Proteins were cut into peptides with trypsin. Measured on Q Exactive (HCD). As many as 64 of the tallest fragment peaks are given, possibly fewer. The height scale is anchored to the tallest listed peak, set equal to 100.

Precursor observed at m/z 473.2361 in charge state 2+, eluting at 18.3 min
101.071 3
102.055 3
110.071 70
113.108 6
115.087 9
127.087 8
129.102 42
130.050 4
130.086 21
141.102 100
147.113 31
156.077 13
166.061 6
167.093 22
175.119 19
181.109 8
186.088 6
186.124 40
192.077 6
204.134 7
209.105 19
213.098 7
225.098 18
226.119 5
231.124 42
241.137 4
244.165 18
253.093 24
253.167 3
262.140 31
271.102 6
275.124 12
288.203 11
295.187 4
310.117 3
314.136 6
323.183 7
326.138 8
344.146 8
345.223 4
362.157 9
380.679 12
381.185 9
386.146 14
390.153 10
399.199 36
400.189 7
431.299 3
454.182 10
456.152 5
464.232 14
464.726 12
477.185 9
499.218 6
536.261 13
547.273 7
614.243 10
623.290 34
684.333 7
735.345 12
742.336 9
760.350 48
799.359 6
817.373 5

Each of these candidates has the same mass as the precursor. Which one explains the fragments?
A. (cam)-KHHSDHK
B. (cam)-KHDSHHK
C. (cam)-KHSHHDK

Best fit: C
Matched b and y ions: 10 for A, 8 for B and 12 for C.

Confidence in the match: 0.85
Annotation:
147.11 → y1
262.14 → y2
399.20 → y3
536.26 → y4
623.29 → y5
760.35 → y6
380.68 → y6(2+)
186.12 → b1
323.18 → b2
547.27 → b4
684.33 → b5
799.36 → b6
129.10 → y1-H2O
130.09 → y1-NH3
381.19 → y3-H2O
742.34 → y6-H2O
295.19 → a2
464.23 → prec-H2O(2+)
464.73 → prec-NH3(2+)
225.10 → int. HS
253.09 → int. HD
275.12 → int. HH
344.15 → int. HSH-H2O
362.16 → int. HSH
390.15 → int. HHD
477.19 → int. SHHD
499.22 → int. HSHH
110.07 → immonium H